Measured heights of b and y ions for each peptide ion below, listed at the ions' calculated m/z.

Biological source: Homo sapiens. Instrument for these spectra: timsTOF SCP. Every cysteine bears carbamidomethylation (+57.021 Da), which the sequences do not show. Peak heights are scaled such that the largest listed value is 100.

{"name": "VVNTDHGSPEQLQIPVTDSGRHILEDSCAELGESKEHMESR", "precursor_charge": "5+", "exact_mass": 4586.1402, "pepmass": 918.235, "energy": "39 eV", "data": [[262.151, 35.5, "y2"], [330.150, 67.1, "y5 2+"], [522.234, 75.6, "y4"], [529.262, 30.9, "b5"], [582.768, 55.3, "b11 2+"], [595.267, 48.0, "y10 2+"], [639.310, 50.6, "b12 2+"], [651.809, 55.9, "y11 2+"], [659.293, 5.9, "y5"], [703.339, 100.0, "b13 2+"], [716.330, 28.3, "y12 2+"], [759.881, 79.6, "b14 2+"], [788.336, 29.0, "y6"], [810.374, 13.2, "b8"], [857.942, 32.9, "b16 2+"], [916.431, 21.1, "y7"], [1036.469, 25.0, "b10"], [1132.505, 29.0, "y9"]]}

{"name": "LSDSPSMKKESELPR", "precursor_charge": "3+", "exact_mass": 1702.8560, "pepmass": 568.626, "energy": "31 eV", "data": [[272.172, 59.4, "y2"], [316.150, 61.5, "b3"], [385.256, 73.4, "y3"], [403.182, 49.0, "b4"], [423.705, 38.5, "b8 2+"], [429.738, 36.4, "y7 2+"], [493.785, 68.6, "y8 2+"], [500.235, 31.5, "b5"], [514.298, 18.9, "y4"], [559.305, 83.9, "y9 2+"], [587.267, 31.5, "b6"], [601.330, 40.6, "y5"], [602.821, 34.3, "y10 2+"], [651.348, 99.3, "y11 2+"], [660.311, 63.6, "b12 2+"], [694.864, 100.0, "y12 2+"], [730.373, 71.3, "y6"], [752.377, 32.2, "y13 2+"], [795.893, 46.9, "y14 2+"], [858.468, 35.0, "y7"], [986.563, 8.4, "y8"], [1117.603, 21.7, "y9"]]}

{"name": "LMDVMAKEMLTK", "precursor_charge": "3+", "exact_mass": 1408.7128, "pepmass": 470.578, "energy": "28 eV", "data": [[245.132, 83.0, "b2"], [248.160, 48.9, "y2"], [311.167, 63.8, "y5 2+"], [360.159, 66.0, "b3"], [361.245, 41.5, "y3"], [410.733, 50.0, "y7 2+"], [492.285, 91.5, "y4"], [525.245, 70.2, "b9 2+"], [525.788, 98.9, "y9 2+"], [583.301, 100.0, "y10 2+"], [621.328, 66.0, "y5"], [648.822, 54.2, "y11 2+"], [749.423, 9.6, "y6"], [820.460, 47.9, "y7"], [951.500, 52.1, "y8"], [1049.483, 55.3, "b9"], [1050.569, 52.1, "y9"]]}

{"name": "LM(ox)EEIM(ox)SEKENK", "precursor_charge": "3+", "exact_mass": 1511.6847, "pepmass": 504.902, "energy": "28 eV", "data": [[261.127, 86.1, "b2"], [261.156, 60.7, "y2"], [390.169, 77.2, "b3"], [390.198, 77.2, "y3"], [441.205, 79.7, "y7 2+"], [497.747, 65.8, "y8 2+"], [518.293, 49.4, "y4"], [519.212, 91.2, "b4"], [626.775, 60.7, "b10 2+"], [626.790, 89.9, "y10 2+"], [632.296, 48.1, "b5"], [647.336, 29.1, "y5"], [700.308, 100.0, "y11 2+"], [734.368, 64.6, "y6"], [881.403, 30.4, "y7"]]}

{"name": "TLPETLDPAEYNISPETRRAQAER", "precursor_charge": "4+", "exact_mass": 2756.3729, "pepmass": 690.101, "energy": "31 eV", "data": [[441.234, 70.8, "b4"], [650.839, 39.6, "y11 2+"], [770.393, 79.2, "b7"], [945.974, 100.0, "y16 2+"], [994.501, 70.8, "y17 2+"]]}

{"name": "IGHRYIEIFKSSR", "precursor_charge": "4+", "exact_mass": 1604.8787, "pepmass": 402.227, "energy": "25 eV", "data": [[262.151, 64.3, "y2"], [308.172, 58.9, "b3"], [349.183, 100.0, "y3"], [369.219, 44.7, "y6 2+"], [435.235, 23.2, "b7 2+"], [477.278, 38.7, "y4"], [624.346, 55.4, "y5"], [627.336, 56.0, "b5"], [629.359, 22.0, "b10 2+"], [649.864, 30.3, "y10 2+"], [737.430, 28.0, "y6"], [869.463, 48.8, "b7"]]}

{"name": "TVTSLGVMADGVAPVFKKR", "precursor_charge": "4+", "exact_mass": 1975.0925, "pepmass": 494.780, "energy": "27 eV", "data": [[387.753, 81.0, "y6 2+"], [389.203, 45.7, "b4"], [423.271, 28.6, "y7 2+"], [431.309, 18.1, "y3"], [501.316, 100.0, "y9 2+"], [558.830, 54.3, "y10 2+"], [559.309, 30.5, "b6"], [578.377, 47.6, "y4"], [658.377, 20.9, "b7"], [677.446, 60.9, "y5"], [774.498, 73.3, "y6"], [845.536, 60.9, "y7"], [1001.625, 43.8, "y9"]]}

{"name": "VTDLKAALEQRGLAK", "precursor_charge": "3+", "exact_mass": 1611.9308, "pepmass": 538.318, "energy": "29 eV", "data": [[201.123, 18.8, "b2"], [218.150, 39.3, "y2"], [316.150, 47.0, "b3"], [336.711, 59.8, "y6 2+"], [429.234, 36.7, "b4"], [457.775, 59.0, "y8 2+"], [493.293, 76.1, "y9 2+"], [528.812, 56.4, "y10 2+"], [535.298, 33.3, "b10 2+"], [544.357, 50.4, "y5"], [592.859, 98.3, "y11 2+"], [613.349, 52.1, "b11 2+"], [649.401, 61.5, "y12 2+"], [672.415, 70.9, "y6"], [698.401, 67.5, "b13 2+"], [699.404, 66.7, "b7"], [706.915, 100.0, "y13 2+"], [757.438, 98.3, "y14 2+"], [801.458, 47.0, "y7"], [914.542, 59.8, "y8"], [985.579, 7.7, "y9"], [1056.616, 21.4, "y10"]]}

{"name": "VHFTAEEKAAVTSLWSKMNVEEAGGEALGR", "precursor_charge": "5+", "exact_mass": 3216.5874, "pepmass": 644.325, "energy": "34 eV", "data": [[232.140, 71.8, "y2"], [237.135, 75.4, "b2"], [330.177, 49.1, "y7 2+"], [345.224, 60.0, "y3"], [384.203, 94.5, "b3"], [416.262, 76.4, "y4"], [485.251, 43.6, "b4"], [507.256, 100.0, "b9 2+"], [542.775, 95.5, "b10 2+"], [545.304, 44.6, "y5"], [556.288, 17.3, "b5"], [602.326, 58.2, "y6"], [659.347, 61.8, "y7"], [685.330, 49.1, "b6"], [686.349, 46.4, "b13 2+"], [730.384, 40.9, "y8"], [742.891, 31.8, "b14 2+"], [774.378, 32.7, "y15 2+"], [814.373, 38.2, "b7"], [859.427, 30.0, "y9"]]}

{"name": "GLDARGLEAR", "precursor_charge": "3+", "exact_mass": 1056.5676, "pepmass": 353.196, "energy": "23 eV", "data": [[246.156, 60.6, "y2"], [351.206, 76.7, "y6 2+"], [375.199, 36.5, "y3"], [386.725, 100.0, "y7 2+"], [444.238, 98.5, "y8 2+"], [488.283, 37.2, "y4"], [513.278, 14.6, "b5"], [545.304, 59.9, "y5"]]}

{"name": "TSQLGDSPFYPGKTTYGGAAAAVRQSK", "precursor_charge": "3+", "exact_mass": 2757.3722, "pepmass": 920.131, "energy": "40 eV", "data": [[317.146, 37.4, "b3"], [415.746, 65.2, "y8 2+"], [430.230, 48.7, "b4"], [508.286, 80.9, "y11 2+"], [518.305, 37.4, "y4"], [602.278, 8.7, "b6"], [617.373, 74.8, "y5"], [688.410, 18.3, "y6"], [689.310, 18.3, "b7"], [690.865, 97.4, "y14 2+"], [759.447, 31.3, "y7"], [830.484, 71.3, "y8"], [831.950, 100.0, "y17 2+"], [901.521, 26.1, "y9"], [1165.082, 54.8, "y23 2+"]]}

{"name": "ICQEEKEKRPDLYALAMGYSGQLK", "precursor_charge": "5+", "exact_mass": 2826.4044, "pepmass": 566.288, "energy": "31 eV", "data": [[260.197, 21.1, "y2"], [274.122, 8.6, "b2"], [388.255, 17.3, "y3"], [445.277, 16.6, "y4"], [532.309, 100.0, "y5"], [534.281, 15.9, "y10 2+"], [601.303, 18.0, "b9 2+"], [649.830, 41.2, "b10 2+"], [695.372, 14.2, "y6"], [707.343, 26.0, "b11 2+"], [707.874, 18.0, "y13 2+"], [752.394, 19.4, "y7"], [763.885, 16.3, "b12 2+"], [880.935, 7.6, "b14 2+"], [937.477, 13.8, "b15 2+"], [1045.498, 10.7, "b8"]]}

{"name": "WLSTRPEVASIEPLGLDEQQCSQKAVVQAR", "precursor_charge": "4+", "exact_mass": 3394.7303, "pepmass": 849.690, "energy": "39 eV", "data": [[300.171, 57.9, "b2"], [374.215, 91.2, "y3"], [450.275, 25.5, "y8 2+"], [473.283, 51.0, "y4"], [485.261, 86.3, "b8 2+"], [488.250, 60.8, "b4"], [520.780, 61.8, "b9 2+"], [564.296, 88.2, "b10 2+"], [572.352, 69.6, "y5"], [620.838, 64.7, "b11 2+"], [637.835, 100.0, "y11 2+"], [643.389, 74.5, "y6"], [644.352, 63.7, "b5"], [685.359, 72.6, "b12 2+"], [701.865, 55.9, "y12 2+"], [733.886, 96.1, "b13 2+"], [766.386, 59.8, "y13 2+"], [771.484, 48.0, "y7"], [790.428, 24.5, "b14 2+"], [823.899, 72.6, "y14 2+"], [880.441, 59.8, "y15 2+"], [908.952, 59.8, "y16 2+"], [965.494, 58.8, "y17 2+"], [986.574, 37.3, "y9"], [997.515, 19.6, "b18 2+"], [1014.021, 65.7, "y18 2+"], [1040.552, 32.3, "b9"], [1125.574, 20.6, "b20 2+"], [1127.584, 21.6, "b10"], [1146.605, 8.8, "y10"], [1240.668, 34.3, "b11"]]}